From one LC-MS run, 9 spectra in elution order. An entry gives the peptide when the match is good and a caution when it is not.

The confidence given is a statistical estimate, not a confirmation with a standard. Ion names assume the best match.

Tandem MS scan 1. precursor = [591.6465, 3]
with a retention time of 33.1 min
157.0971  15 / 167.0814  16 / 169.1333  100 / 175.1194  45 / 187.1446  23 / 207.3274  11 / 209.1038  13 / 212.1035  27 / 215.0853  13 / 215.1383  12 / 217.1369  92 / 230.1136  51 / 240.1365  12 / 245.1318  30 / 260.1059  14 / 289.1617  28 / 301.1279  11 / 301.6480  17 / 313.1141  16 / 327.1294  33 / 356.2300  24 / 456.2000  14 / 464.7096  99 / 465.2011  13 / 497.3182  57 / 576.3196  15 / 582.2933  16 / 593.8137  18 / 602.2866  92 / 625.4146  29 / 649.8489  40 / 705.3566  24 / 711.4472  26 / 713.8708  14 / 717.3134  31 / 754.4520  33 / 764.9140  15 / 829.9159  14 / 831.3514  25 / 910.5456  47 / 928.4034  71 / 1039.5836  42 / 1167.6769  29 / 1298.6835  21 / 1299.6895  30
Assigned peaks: {"217.14": "a2", "497.32": "y4", "910.55": "y8", "1039.58": "y9", "649.85": "y11^2+", "754.45": "y6", "1299.69": "y11 13C", "245.13": "b2", "625.41": "y5", "705.36": "y12-NH3^2+", "1298.68": "y11", "713.87": "y12^2+", "829.92": "y14^2+"}
Candidate sequences:
- IMTQMQEGVEKPRPK as its M+1 isotope, probability 0.99

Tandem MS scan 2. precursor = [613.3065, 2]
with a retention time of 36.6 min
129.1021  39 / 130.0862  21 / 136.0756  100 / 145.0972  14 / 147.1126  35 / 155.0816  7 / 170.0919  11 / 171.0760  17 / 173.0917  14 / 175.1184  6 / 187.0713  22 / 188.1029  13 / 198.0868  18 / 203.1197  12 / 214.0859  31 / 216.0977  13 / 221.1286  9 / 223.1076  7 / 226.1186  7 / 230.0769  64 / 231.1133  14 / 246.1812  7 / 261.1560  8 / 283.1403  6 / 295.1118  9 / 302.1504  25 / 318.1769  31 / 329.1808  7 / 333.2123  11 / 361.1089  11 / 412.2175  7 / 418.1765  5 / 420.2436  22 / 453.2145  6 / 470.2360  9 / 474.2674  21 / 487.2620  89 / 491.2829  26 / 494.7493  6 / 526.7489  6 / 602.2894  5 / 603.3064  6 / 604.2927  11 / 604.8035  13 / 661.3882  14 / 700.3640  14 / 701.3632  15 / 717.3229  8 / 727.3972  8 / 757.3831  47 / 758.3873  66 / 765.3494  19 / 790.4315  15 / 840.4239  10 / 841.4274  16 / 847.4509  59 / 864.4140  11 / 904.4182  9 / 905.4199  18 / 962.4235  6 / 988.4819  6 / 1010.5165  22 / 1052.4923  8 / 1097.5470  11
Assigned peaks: {"136.08": "immonium Y", "847.45": "y9", "129.10": "y1-H2O", "147.11": "y1", "491.28": "y5", "1010.52": "y10", "420.24": "y4", "130.09": "y1-NH3", "198.09": "b2-H2O", "790.43": "y8", "661.39": "y7", "216.10": "b2", "188.10": "a2", "333.21": "y3", "1097.55": "y11", "717.32": "b7-H2O", "329.18": "int(GIAS)", "246.18": "y2", "962.42": "b10-H2O", "418.18": "b4-H2O"}
Candidate sequences:
- QSYGQ(+0.98)GIASSVK, probability 0.99

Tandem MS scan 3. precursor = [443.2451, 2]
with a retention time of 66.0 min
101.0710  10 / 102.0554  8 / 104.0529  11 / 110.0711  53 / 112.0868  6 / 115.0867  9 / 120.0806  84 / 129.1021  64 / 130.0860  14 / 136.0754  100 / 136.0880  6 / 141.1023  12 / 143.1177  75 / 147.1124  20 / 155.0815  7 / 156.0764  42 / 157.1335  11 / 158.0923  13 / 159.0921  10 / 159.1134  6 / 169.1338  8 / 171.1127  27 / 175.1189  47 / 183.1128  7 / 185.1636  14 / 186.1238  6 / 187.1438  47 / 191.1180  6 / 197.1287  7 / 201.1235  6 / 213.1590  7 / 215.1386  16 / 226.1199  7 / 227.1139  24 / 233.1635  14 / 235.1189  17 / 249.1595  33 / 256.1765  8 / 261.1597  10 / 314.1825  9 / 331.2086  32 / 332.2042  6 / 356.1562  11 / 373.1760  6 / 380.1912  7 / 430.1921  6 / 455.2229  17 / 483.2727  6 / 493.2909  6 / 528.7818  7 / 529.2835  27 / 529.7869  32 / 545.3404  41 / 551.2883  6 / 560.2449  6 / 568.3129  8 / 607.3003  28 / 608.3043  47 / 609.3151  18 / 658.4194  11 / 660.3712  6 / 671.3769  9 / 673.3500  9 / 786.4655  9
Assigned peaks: {"120.08": "immonium F", "143.12": "a2", "110.07": "immonium H", "156.08": "y1", "171.11": "b2", "227.11": "y2", "455.22": "y4", "356.16": "y3", "102.06": "immonium E", "568.31": "y5"}
Candidate sequences:
- VAFLVEAH, probability 0.85

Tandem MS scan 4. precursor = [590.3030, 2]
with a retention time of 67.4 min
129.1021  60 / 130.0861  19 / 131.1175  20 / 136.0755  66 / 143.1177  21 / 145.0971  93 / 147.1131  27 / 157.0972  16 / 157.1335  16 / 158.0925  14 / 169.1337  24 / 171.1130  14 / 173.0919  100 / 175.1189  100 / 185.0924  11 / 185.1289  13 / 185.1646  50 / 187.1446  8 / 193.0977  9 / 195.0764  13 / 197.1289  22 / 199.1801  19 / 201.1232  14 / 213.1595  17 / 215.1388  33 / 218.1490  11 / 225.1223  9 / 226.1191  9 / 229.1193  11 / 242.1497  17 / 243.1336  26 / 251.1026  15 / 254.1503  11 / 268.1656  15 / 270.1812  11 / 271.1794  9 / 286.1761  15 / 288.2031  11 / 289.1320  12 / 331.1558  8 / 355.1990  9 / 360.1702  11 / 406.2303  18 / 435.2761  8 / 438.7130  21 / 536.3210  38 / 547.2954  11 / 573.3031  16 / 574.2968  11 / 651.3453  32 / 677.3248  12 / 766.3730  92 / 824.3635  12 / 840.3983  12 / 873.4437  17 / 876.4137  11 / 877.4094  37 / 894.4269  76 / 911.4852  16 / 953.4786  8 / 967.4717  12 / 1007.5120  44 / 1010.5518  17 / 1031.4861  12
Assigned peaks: {"173.09": "b2", "175.12": "y1", "145.10": "a2", "766.37": "y6", "894.43": "y7", "1007.51": "y8", "536.32": "y4", "877.41": "y7-NH3", "651.35": "y5", "438.71": "y7-H2O^2+", "242.15": "int(LQ)", "157.13": "int(AL-CO)", "286.18": "b3", "268.17": "b3-H2O", "158.09": "y1-NH3", "185.13": "int(AL)", "288.20": "y2", "876.41": "y7-H2O", "271.18": "y2-NH3", "435.28": "y3"}
Candidate sequences:
- TALQN(+0.98)DTFLR, probability 0.99

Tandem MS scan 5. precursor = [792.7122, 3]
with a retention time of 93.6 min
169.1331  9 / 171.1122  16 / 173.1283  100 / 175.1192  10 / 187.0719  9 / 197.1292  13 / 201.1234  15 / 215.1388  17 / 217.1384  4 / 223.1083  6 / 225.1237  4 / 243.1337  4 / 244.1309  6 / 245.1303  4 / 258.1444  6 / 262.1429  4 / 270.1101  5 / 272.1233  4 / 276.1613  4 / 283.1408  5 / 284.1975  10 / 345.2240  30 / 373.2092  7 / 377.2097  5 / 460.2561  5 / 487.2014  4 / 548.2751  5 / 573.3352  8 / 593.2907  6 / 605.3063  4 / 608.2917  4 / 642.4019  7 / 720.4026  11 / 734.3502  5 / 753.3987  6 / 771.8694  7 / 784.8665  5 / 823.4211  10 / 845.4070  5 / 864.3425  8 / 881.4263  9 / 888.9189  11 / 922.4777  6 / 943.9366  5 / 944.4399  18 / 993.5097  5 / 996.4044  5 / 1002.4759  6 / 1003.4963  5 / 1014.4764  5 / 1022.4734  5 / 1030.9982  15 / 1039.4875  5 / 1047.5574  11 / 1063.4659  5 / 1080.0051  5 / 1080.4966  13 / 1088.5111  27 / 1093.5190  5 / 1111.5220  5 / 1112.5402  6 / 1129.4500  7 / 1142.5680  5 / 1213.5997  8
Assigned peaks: {"173.13": "a2", "345.22": "y3", "1088.51": "y20^2+", "944.44": "y17-NH3^2+", "171.11": "int(GL)", "1031.00": "y19^2+", "201.12": "b2", "1047.56": "y10", "888.92": "y16^2+", "720.40": "y6", "175.12": "y1", "187.07": "int(GE)", "573.34": "y5", "771.87": "y14^2+", "1002.48": "y18^2+", "845.41": "y15^2+", "1022.47": "y19-NH3^2+", "1080.01": "y20-NH3^2+", "943.94": "y17-H2O^2+", "460.26": "y4", "272.12": "int(VDG)"}
Candidate sequences:
- TVDGVQSFH(+57.02)GEDGQAAFLDGLR, probability 0.55
- TVDGVQSFHGED(+57.02)GQAAFLDGLR, probability 0.10
- TVDGVQSFHGE(+57.02)DGQAAFLDGLR, probability 0.10
These differ only in where the modification sits.

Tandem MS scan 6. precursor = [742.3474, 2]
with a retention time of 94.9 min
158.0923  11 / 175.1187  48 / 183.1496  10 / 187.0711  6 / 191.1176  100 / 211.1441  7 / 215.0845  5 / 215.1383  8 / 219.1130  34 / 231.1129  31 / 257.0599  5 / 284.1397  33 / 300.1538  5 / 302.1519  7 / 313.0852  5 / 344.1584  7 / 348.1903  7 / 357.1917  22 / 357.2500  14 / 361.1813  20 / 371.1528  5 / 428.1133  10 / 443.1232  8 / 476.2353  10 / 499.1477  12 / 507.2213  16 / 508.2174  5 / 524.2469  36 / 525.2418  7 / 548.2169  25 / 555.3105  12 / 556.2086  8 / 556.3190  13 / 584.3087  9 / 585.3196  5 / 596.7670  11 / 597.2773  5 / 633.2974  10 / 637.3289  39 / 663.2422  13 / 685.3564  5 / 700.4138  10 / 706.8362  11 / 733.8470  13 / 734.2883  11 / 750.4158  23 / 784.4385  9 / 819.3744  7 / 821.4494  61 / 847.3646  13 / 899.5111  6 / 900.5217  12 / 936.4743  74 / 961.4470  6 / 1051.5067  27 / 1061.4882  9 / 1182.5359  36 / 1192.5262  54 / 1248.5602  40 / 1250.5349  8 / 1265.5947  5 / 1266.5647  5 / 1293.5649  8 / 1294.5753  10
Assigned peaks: -
Candidate sequences: unassigned

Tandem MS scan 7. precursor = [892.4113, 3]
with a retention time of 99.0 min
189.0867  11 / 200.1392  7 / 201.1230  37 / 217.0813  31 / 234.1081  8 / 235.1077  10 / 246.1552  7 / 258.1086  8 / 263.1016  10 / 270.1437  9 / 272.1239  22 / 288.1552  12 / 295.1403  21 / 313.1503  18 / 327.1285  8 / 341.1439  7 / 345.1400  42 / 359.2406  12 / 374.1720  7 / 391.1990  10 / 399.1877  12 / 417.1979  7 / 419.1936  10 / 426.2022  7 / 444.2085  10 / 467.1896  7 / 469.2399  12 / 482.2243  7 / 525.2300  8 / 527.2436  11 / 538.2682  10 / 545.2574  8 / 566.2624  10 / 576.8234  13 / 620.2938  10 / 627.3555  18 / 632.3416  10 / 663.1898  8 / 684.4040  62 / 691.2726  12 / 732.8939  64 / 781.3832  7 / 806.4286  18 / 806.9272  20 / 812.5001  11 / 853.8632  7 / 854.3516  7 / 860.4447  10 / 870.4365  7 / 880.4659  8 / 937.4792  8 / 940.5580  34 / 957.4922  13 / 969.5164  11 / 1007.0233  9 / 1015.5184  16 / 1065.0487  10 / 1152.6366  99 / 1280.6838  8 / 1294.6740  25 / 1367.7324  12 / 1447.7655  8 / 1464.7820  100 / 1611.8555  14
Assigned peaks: {"1294.67": "y12", "627.36": "y6", "957.49": "y18^2+", "691.27": "b12^2+", "359.24": "y3", "969.52": "y9", "860.44": "y16^2+", "1007.02": "y19^2+", "663.19": "b5", "246.16": "y2", "870.44": "y8", "853.86": "b15^2+"}
Candidate sequences:
- C(+39.99)PFC(+57.02)DVGHGRPDPLDVNEPGNLAR, probability 0.35

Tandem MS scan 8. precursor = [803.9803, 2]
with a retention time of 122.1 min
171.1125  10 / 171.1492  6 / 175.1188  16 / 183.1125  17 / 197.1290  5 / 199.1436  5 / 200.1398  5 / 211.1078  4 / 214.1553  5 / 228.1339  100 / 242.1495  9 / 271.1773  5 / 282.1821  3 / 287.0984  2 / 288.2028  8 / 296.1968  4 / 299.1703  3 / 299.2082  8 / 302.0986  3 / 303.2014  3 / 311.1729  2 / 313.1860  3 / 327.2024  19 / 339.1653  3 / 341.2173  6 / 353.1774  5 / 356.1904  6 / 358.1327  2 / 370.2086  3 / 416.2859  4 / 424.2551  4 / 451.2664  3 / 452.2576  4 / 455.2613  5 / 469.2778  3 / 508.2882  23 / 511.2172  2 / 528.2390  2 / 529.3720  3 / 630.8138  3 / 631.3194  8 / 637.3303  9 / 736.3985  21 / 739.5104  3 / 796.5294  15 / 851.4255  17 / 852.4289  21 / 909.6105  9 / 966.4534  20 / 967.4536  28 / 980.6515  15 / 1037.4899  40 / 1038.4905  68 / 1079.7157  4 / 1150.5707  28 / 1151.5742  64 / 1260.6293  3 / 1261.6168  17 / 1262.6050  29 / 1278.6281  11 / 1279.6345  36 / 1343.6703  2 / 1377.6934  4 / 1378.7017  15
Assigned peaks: {"851.43": "b10-NH3", "796.53": "y8", "980.65": "y10", "171.11": "b2", "909.61": "y9", "242.15": "b3", "214.16": "a3", "271.18": "a4", "1079.72": "y11", "416.29": "y4", "529.37": "y5", "739.51": "y7", "303.20": "y3", "299.17": "b4", "511.22": "b6-NH3", "528.24": "b6"}
Candidate sequences:
- VAAGNN(+0.98)VAIGPILLGVK, probability 0.50
- VAAGN(+0.98)NVAIGPILLGVK, probability 0.40
These differ only in where the modification sits.

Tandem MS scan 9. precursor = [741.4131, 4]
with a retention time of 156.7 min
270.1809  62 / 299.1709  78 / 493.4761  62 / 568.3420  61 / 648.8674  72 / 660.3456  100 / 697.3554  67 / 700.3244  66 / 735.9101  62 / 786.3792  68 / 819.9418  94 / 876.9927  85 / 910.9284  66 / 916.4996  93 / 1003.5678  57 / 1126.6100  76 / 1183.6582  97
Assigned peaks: {"660.35": "y6", "1183.66": "y12", "819.94": "y17^2+", "916.50": "y9", "299.17": "b3", "1126.61": "y11", "648.87": "y13^2+", "270.18": "int(VAV)", "568.34": "b6", "1003.57": "y21-NH3^2+"}
Candidate sequences:
- ANLVAVVTN(+0.98)GTAVLGLGDIGPLAGKPVMEGK, probability 0.90

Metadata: The sample derives from Cupriavidus metallidurans CH34. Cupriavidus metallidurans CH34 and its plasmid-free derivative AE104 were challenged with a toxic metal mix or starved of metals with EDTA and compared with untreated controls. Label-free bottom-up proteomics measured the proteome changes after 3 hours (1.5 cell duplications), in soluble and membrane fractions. Conditions of this sample: medium: Tris-buffered mineral salt medium with sodium gluconate. Proteolysis: trypsin. MS instrument: Orbitrap Exploris 480 | fragmentation: HCD.